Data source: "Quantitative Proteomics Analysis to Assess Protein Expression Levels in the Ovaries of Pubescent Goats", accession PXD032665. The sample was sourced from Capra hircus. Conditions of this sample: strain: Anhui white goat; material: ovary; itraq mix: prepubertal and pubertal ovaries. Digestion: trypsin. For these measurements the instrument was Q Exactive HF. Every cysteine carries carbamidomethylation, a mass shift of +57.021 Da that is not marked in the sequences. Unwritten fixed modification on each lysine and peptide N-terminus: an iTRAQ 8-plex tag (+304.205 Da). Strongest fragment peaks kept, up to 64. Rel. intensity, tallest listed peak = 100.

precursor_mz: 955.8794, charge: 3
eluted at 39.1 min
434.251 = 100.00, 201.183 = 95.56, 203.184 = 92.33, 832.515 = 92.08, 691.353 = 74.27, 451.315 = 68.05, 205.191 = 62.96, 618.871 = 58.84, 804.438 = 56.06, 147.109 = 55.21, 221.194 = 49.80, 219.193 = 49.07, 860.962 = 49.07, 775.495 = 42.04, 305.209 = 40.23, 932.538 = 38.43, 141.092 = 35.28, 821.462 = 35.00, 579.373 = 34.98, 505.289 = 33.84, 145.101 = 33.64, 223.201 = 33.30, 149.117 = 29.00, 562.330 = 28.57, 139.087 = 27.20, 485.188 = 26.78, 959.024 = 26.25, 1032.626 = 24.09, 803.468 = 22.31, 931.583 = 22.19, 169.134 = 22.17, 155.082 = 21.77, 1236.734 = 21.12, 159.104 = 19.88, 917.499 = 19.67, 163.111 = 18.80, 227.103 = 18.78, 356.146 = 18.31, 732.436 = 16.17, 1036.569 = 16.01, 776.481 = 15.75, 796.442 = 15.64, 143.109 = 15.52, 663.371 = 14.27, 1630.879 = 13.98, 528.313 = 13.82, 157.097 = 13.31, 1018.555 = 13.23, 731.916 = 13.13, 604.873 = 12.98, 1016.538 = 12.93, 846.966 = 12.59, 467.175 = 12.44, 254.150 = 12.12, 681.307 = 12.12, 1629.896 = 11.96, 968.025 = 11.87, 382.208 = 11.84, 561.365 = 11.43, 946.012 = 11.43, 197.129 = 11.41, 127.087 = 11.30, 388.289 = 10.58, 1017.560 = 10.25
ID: EAGELKPEEEITVGPVQK
Match confidence: 0.99
Elemental formula: C106[13C]21H213N30[15N]3O40
Precursor mass error: -3.5 ppm
Intensity explained: 52%
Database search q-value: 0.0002
Observed mass: 2864.616 Da
Order taken from the database: G3-E4, P7-E8, P15-V16
Marked peaks:
127.087 → internal GP-CO
155.082 → internal GP
157.097 → internal VG
169.134 → internal PV-CO
197.129 → internal PV
227.103 → internal PE
254.150 → internal VGP
305.209 → intact tag
356.146 → internal PEE
382.208 → internal GPVQ
434.251 → b1
451.315 → y1
485.188 → internal PEEE
505.289 → b2
561.365 → y2-H2O
579.373 → y2
618.871 → b6^2
691.353 → b4
731.916 → b8^2
775.495 → y4
796.442 → b9^2
804.438 → b5
832.515 → y5
860.962 → b10^2
917.499 → b11^2
931.583 → y6
959.024 → b12-H2O^2
968.025 → b12^2
1017.560 → b13^2
1032.626 → y7
1236.734 → b6
1629.896 → y12